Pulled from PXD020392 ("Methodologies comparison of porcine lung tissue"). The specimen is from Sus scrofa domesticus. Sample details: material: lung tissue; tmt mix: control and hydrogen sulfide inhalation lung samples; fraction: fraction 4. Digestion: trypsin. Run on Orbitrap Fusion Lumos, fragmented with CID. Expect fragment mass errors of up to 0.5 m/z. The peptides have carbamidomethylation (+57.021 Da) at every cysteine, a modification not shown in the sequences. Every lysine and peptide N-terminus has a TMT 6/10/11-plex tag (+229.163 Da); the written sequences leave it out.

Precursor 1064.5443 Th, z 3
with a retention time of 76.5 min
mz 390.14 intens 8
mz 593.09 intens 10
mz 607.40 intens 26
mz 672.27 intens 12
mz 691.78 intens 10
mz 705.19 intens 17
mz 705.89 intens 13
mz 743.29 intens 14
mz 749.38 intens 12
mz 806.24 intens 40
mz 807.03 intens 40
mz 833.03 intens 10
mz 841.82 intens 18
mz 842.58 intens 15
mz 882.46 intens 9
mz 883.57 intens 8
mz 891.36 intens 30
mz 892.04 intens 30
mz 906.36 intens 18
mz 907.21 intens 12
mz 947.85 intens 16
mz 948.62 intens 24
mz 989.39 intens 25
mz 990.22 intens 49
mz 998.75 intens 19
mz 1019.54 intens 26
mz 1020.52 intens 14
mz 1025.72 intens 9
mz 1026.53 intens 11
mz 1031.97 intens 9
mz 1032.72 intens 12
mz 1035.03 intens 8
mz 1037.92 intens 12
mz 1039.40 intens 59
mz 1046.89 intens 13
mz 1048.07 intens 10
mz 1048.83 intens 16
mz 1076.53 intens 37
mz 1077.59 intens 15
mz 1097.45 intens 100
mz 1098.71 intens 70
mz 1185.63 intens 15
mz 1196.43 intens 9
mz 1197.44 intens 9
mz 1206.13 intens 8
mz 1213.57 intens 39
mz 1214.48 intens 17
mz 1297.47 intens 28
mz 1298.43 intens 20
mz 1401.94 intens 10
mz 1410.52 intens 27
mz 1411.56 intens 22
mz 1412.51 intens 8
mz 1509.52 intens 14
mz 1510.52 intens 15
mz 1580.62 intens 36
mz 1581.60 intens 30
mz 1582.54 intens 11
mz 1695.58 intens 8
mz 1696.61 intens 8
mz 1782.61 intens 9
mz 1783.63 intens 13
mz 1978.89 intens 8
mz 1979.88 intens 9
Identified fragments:
1097.45 → y9
1039.40 → b18-H2O++ or b18-NH3++
990.22 → y18++
806.24 → b13++
1213.57 → b9 or b21++
1076.53 → b8
1580.62 → y14
892.04 → y16++
891.36 → b15++
1581.60 → y14 13C
1297.47 → y11
1410.52 → y12
1019.54 → b7
607.40 → b9++
1411.56 → y12 13C
1298.43 → y11 13C
998.75 → b17++
841.82 → b14++
906.36 → b6
947.85 → b16++
1077.59 → b8 13C
1020.52 → b7 13C
743.29 → b5
672.27 → b4
907.21 → b6 13C
1401.94 → b24++
833.03 → b14-H2O++
882.46 → b15-H2O++
1196.43 → y10
1979.88 → y18 13C
1978.89 → y18
390.14 → y3
What it could be:
1. EIAEAYLGHPVSN(+0.98)AVITVPAYFNDSQR, 0.90
Calculated monoisotopic mass: 3190.6138 Da
Error: -0.8 ppm
Intensity explained: 62%
Precursor neutral mass: 3190.611 Da
Stretches of unproven order: E1-E4, P10-V11, S12-N13, P19-D24, S25-R27